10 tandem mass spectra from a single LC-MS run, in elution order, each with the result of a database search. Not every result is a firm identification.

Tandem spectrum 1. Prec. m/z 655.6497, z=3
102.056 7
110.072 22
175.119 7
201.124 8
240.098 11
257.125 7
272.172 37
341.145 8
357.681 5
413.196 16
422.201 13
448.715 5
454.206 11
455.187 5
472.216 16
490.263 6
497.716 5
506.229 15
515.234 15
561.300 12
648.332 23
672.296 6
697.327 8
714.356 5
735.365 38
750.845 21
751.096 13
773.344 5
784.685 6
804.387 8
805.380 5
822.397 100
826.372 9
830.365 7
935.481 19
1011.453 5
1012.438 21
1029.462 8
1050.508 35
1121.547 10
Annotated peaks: 490.263 y4 | 561.300 y5 | 648.332 y6 | 735.365 y7 | 822.397 y8 | 935.481 y9 | 1050.508 y10 | 1121.547 y11 | 804.387 y8-18 | 102.056 a1 | 201.124 IS internal
Top hit: Q[Deamidated]SQKKNEADISSSANTQK, outside chance, 30%; QSQKKN[Deamidated]EADISSSANTQK, outside chance, 25%; QSQ[Deamidated]KKNEADISSSANTQK, outside chance, 20%; QSQKKNEADISSSANTQK via the M+1 peak, outside chance, 15%
From protein: PHD finger protein 20-like protein 1 (PHF20L1, A8MW92) | Residues: 317-334

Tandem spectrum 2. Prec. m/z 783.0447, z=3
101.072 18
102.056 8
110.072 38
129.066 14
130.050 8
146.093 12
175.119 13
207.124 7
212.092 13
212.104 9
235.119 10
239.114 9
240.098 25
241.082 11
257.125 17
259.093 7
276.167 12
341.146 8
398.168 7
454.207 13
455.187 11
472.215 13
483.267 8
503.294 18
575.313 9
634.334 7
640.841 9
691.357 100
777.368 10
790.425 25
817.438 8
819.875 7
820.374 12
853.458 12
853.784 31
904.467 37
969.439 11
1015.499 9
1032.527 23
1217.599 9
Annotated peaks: 175.119 y1 | 276.167 y2 | 503.294 y4 | 634.334 y5 | 691.357 y6 | 790.425 y7 | 904.467 y8 | 1032.527 y9 | 1217.599 y11 | 1015.499 y9-17 | 853.458 b9-18 | 257.125 QQ internal | 101.072 Q immonium | 102.056 E immonium
Top hit: [Carbamyl]-SAAAKKAEADGSGQQNVGMNLTR, probable, 90%
Modified residues: carbamylation on the N-terminus | Formula: C93H159N33O36S | Precursor error: -9.5 ppm | Matched intensity: 49% | From protein: Polyhomeotic-like protein 1 (PHC1, P78364) | Residues: 333-355

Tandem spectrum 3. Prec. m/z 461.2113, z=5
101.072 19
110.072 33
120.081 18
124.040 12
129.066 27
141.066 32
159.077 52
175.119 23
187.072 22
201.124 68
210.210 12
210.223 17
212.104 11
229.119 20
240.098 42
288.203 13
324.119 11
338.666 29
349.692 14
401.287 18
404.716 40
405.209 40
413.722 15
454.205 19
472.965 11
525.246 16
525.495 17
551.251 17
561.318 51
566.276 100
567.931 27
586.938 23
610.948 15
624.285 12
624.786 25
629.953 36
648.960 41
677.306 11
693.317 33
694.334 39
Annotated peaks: 175.119 y1 | 288.203 y2 | 401.287 y3 | 561.318 y4 | 349.692 y5^2+ | 413.722 y6^2+ | 551.251 y8^2+ | 624.786 y9^2+ | 693.317 y10^2+ | 610.948 y14^3+ | 405.209 y6-17^2+ | 101.072 Q immonium | 110.072 H immonium | 120.081 F immonium
Top hit: Q[Deamidated]WRGEMKHFC[Carbamidomethyl]DQHC[Carbamidomethyl]LLR, uncertain, 45%; QWRGEMKHFC[Carbamidomethyl]DQHC[Carbamidomethyl]LLR via the M+1 peak, uncertain, 45%
From protein: Zinc finger MYM-type protein 2 (ZMYM2, Q9UBW7) | Residues: 782-798

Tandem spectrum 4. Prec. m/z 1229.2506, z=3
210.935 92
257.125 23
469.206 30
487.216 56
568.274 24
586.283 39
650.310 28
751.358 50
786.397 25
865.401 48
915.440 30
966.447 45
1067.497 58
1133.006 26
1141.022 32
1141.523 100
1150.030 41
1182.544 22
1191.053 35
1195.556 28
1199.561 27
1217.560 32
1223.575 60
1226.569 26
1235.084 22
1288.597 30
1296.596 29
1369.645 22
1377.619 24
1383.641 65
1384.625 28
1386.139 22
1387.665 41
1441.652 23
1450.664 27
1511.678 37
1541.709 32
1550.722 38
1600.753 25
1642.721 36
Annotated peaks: 650.310 y6 | 751.358 y7 | 865.401 y8 | 966.447 y9 | 1067.497 y10 | 1195.556 y11 | 1296.596 y12 | 1383.641 y13 | 1642.721 y15 | 1369.645 b13-17 | 1223.575 p-17^3+
Top hit: [Carbamyl]-TGNRVGSQDVSLESSQAVGKMQSTQTTNTSNSTNK, favoured, 80%; TGNRVGSQDVSLESSQAVGK[Carbamyl]MQSTQTTNTSNSTNK, outside chance, 10%
From protein: Terminal nucleotidyltransferase 4B (TENT4B, Q8NDF8) | Residues: 478-512

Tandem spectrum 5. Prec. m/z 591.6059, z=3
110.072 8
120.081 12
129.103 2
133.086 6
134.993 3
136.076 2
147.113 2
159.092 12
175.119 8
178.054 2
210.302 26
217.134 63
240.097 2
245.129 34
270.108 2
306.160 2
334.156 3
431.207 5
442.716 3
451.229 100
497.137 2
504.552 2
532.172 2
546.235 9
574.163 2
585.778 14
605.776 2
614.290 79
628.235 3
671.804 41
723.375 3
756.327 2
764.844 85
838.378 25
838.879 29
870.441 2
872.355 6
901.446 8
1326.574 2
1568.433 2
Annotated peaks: 175.119 y1 | 306.160 y2 | 901.446 y8 | 451.229 y8^2+ | 585.778 y11^2+ | 614.290 y12^2+ | 671.804 y13^2+ | 764.844 y14^2+ | 838.378 y15^2+ | 245.129 b2 | 431.207 b3 | 546.235 b4 | 872.355 b8 | 442.716 y8-17^2+ | 605.776 y12-17^2+ | 756.327 y14-17^2+ | 217.134 a2 | 270.108 DGP internal | 334.156 FW internal | 120.081 F immonium | 159.092 W immonium | 838.879 y15^2+ M+1
Top hit: PFWDGPGDPMRGGPMR, secure, 99%
Modified residues: none | Formula: C78H113N23O21S2 | Precursor error: +2.0 ppm | Matched intensity: 88% | From protein: Serine/threonine-protein phosphatase 1 regulatory subunit 10 (PPP1R10, Q96QC0) | Residues: 678-693

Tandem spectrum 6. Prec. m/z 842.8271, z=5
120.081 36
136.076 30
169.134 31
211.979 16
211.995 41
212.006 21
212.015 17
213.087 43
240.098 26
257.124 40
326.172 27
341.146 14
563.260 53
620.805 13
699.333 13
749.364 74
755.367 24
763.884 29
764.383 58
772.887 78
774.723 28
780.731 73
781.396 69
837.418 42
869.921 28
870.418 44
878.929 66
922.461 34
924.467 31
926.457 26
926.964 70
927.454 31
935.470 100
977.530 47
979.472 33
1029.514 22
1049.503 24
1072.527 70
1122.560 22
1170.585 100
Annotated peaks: 563.260 y5 | 749.364 y7 | 1049.503 y10 | 979.472 y18^2+ | 1072.527 y20^2+ | 1170.585 y22^2+ | 780.731 y22^3+ | 764.383 b12-18^2+ | 870.418 b14-18^2+ | 926.964 b15-18^2+ | 927.454 b15-17^2+ | 326.172 IPD internal
Top hit: [Carbamyl]-LC[Carbamidomethyl]RKTTERNETIPDIPVSVDNLQTHTVQTASVAEMGR, uncertain, 60%; something unlisted, uncertain, 40%

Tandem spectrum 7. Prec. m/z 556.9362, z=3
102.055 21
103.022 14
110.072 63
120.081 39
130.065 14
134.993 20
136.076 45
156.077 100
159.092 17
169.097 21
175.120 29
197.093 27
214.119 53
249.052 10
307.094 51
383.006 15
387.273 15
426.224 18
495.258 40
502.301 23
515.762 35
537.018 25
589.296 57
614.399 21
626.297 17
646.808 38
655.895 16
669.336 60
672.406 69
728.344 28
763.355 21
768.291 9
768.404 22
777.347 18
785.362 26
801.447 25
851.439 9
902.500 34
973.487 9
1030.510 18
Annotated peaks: 156.077 y1 | 495.258 y4 | 626.297 y5 | 763.355 y6 | 973.487 y8 | 1030.510 y9 | 515.762 y9^2+ | 589.296 y10^2+ | 646.808 y11^2+ | 728.344 y12^2+ | 785.362 y13^2+ | 214.119 b2 | 197.093 b2-17 | 102.055 E immonium | 110.072 H immonium | 120.081 F immonium | 136.076 Y immonium
Top hit: VNYDFGPIHMPLEH, secure, 99%
Modified residues: none | Formula: C77H109N19O21S | Precursor error: +6.1 ppm | Matched intensity: 54% | From protein: E3 ubiquitin-protein ligase RNF216 (RNF216, Q9NWF9) | Residues: 839-852

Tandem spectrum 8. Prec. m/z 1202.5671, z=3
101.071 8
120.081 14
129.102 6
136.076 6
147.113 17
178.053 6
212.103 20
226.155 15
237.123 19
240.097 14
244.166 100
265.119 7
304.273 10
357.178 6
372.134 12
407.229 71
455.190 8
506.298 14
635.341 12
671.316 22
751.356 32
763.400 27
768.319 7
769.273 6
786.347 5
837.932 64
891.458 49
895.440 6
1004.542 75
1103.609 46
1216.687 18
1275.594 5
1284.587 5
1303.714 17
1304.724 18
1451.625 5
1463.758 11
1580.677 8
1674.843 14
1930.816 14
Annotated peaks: 147.113 y1 | 244.166 y2 | 407.229 y3 | 506.298 y4 | 635.341 y5 | 763.400 y6 | 891.458 y7 | 1004.542 y8 | 1103.609 y9 | 1216.687 y10 | 1463.758 y12 | 1674.843 y14 | 837.932 y14^2+ | 895.440 y15^2+ | 129.102 y1-18 | 226.155 y2-18 | 212.103 PN internal | 237.123 TY-28 internal | 265.119 TY internal | 357.178 QEV internal | 372.134 PNC[Carbamidomethyl] internal | 671.316 PNC[Carbamidomethyl]SLV internal | 101.071 Q immonium | 120.081 F immonium | 136.076 Y immonium
Top hit: [Carbamyl]-REKTYPYNETKESFDPNC[Carbamidomethyl]SLVIQQEVYPK, probable, 90%
Modified residues: carbamylation on the N-terminus and carbamidomethylation on C18 | Formula: C159H241N41O53S | Precursor error: -9.7 ppm | Matched intensity: 81% | From protein: Zinc finger protein 189 (ZNF189, O75820) | Residues: 424-452

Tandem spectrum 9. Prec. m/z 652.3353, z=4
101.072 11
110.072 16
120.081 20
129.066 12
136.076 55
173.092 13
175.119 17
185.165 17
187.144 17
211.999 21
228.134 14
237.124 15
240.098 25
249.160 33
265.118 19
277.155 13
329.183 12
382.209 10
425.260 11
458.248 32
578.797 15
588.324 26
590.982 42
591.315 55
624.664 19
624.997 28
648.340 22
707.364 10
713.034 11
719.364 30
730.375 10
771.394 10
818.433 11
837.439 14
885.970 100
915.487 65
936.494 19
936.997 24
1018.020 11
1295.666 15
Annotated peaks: 175.119 y1 | 1295.666 y11 | 648.340 y11^2+ | 837.439 y15^2+ | 885.970 y16^2+ | 590.982 y16^3+ | 936.494 y17^2+ | 624.664 y17^3+ | 1018.020 y18^2+ | 129.066 b2 | 228.134 b3 | 329.183 b4 | 382.209 b5-18 | 101.072 a2 | 173.092 TA internal | 237.124 TY-28 internal | 265.118 TY internal | 719.364 PHLAHY internal | 110.072 H immonium | 136.076 Y immonium | 591.315 y16^3+ M+1 | 624.997 y17^3+ M+1 | 936.997 y17^2+ M+1
Top hit: AGVTAATYTPGALHPHLAHYHAPPR, probable, 90%
Modified residues: none | Formula: C119H176N36O31 | Precursor error: -6.9 ppm | Matched intensity: 62% | From protein: E3 ubiquitin-protein ligase Arkadia (RNF111, Q6ZNA4) | Residues: 814-838

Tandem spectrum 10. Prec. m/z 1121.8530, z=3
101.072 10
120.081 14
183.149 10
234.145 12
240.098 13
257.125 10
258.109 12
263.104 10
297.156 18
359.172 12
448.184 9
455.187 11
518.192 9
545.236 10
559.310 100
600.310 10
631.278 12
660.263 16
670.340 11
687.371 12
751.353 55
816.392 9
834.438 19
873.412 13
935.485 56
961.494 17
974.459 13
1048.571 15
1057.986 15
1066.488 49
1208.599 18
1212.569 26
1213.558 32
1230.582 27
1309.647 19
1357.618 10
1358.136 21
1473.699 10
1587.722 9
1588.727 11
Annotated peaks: 234.145 y2 | 559.310 y5 | 687.371 y6 | 834.438 y7 | 935.485 y8 | 1048.571 y9 | 1208.599 y10 | 1309.647 y11 | 670.340 y6-17 | 101.072 Q immonium | 120.081 F immonium
Top hit: [Carbamyl]-MMKTSEAKIKHFDGEDYTC[Carbamidomethyl]ITFQPDLSK, probable, 90%
Modified residues: carbamylation on the N-terminus and carbamidomethylation on C19 | Formula: C146H227N37O48S3 | Precursor error: -7.4 ppm | Matched intensity: 37% | From protein: DNA topoisomerase 2-beta (TOP2B, Q02880) | Residues: 219-246

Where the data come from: The sample was taken from Homo sapiens. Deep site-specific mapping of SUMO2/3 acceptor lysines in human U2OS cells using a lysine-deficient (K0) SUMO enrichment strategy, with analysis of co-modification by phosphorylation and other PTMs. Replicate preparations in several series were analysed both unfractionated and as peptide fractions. Experimental condition: strain: U2OS; material: cells; method: Q Exactive HF. Frag. method: HCD.